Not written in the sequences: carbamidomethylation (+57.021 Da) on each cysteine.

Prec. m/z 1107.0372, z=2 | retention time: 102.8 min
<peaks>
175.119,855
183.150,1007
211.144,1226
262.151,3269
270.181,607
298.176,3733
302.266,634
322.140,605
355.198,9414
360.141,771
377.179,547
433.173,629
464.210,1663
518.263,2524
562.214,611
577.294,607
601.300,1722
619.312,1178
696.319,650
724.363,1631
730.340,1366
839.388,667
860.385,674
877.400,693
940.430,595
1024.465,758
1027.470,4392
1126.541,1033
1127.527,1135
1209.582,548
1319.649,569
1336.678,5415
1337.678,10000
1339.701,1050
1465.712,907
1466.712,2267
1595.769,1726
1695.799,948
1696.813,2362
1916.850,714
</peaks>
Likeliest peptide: (fo)-GVIGYTEEPLVSTDFISDSR [fairly confident, 90%]
Calculated mass: 2212.0536 Da; Precursor error: +2.8 ppm; Cleavages seen: 16 of 19; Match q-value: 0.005; From protein: Glyceraldehyde-3-phosphate dehydrogenase (GAP, D7FSU9); Position in protein: 315-334; Precursor neutral mass: 2212.060 Da
Annotated peaks:
y1: 175.119
int(PL-CO): 183.150
int(PL): 211.144
y2: 262.151
a3: 270.181
b3: 298.176
int(GYT): 322.140
b4: 355.198
int(TEE): 360.141
y3: 377.179
y4: 464.210
b5: 518.263
y5: 577.294
b6-H2O: 601.300
b6: 619.312
y6: 724.363
b7-H2O: 730.340
y7: 839.388
b8: 877.400
y8: 940.430
y9: 1027.470
y10: 1126.541
y12-NH3: 1319.649
y12: 1336.678
y13: 1465.712
y15: 1695.799

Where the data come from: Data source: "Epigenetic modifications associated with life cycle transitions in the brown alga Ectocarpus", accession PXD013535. Sample origin: Ectocarpus siliculosus. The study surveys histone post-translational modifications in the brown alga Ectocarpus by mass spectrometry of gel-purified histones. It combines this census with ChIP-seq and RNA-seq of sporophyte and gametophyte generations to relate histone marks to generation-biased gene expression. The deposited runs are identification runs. The sample: strain: Ec32; material: histones from isolated nuclei; extract: acid-extracted histones, SDS-PAGE gel band, protease digest. Proteolysis: trypsin. Instrument: Q Exactive HF-X; fragmentation: HCD.